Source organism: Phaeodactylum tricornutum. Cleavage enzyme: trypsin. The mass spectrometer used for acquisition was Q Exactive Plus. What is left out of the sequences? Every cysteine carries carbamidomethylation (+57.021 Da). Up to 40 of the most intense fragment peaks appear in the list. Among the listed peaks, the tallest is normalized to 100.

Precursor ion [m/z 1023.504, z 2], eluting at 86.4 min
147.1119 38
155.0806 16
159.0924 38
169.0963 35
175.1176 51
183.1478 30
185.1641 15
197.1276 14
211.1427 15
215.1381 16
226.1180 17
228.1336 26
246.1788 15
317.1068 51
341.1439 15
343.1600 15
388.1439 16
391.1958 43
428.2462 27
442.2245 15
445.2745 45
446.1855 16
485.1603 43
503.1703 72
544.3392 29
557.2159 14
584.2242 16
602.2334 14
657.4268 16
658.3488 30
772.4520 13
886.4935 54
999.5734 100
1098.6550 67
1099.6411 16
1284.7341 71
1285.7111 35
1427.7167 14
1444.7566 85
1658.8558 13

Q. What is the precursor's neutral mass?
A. 2044.993 Da, the result of (m/z minus 1.00728) times 2.

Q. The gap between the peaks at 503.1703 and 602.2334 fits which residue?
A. Gap: 99.0631 | Match: valine (V) | Residue mass: 99.0684

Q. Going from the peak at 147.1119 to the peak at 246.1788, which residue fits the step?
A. Measured gap 99.0669 versus residue mass 99.0684: a match to valine (V).

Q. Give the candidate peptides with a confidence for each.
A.
* SGGDADVCWVLNDLVQAVK (prob. 99%)

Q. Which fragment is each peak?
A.
999.5734,y9
1444.7566,y12
503.1703,b6
1284.7341,y11
1098.6550,y10
886.4935,y8
317.1068,b4
445.2745,y4
485.1603,b6-H2O
147.1119,y1
159.0924,Imm-W
544.3392,y5
428.2462,y4-NH3
228.1336,internal LN
388.1439,b5
584.2242,b7-H2O
446.1855,internal VCW
657.4268,y6
343.1600,internal LND
246.1788,y2
442.2245,internal VLND
602.2334,b7
1427.7167,y12-NH3
1658.8558,y14
772.4520,y7

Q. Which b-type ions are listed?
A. b4, b5, b6 and b7.

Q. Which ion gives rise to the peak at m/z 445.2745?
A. Assignment for m/z 445.2745: y4, i.e. the last 4 residues (QAVK), charge 1+.